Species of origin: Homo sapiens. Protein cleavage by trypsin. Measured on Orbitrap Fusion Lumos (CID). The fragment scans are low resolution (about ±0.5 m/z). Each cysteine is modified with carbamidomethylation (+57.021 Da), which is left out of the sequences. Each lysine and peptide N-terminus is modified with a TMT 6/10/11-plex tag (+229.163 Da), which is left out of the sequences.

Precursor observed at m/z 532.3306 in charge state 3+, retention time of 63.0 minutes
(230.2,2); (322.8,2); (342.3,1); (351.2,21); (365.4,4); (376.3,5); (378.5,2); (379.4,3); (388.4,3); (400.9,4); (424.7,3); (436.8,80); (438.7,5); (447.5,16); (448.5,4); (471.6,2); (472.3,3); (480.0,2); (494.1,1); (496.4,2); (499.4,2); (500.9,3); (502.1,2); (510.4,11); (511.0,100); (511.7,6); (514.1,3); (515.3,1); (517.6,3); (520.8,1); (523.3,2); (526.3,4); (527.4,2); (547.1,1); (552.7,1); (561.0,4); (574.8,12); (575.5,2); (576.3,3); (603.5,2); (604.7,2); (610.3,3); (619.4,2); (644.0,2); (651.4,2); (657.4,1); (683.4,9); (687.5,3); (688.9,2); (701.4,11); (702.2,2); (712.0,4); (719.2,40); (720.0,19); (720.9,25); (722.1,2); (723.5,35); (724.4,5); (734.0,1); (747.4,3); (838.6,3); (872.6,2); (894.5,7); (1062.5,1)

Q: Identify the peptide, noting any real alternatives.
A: KGLDFEAK
Reliability: very strong

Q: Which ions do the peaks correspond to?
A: 376.3: y(1), 379.4: b(3)^2, 436.8: b(4)^2, 447.5: y(2), 448.5: y(2) isotope, 510.4: b(5)^2, 574.8: b(6)^2, 576.3: y(3), 610.3: b(7)^2, 723.5: y(4), 724.4: y(4) isotope, 838.6: y(5)

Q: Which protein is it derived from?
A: Cadherin-1 (CDH1, P12830), residues 440 to 447; the same sequence is also encoded elsewhere (other genes: 1).

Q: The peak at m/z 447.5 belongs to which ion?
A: The ion y(2) gives the peak at m/z 447.5; it corresponds to the last 2 residues (AK), charge 1+.

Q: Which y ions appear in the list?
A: y1, y2, y3, y4 and y5.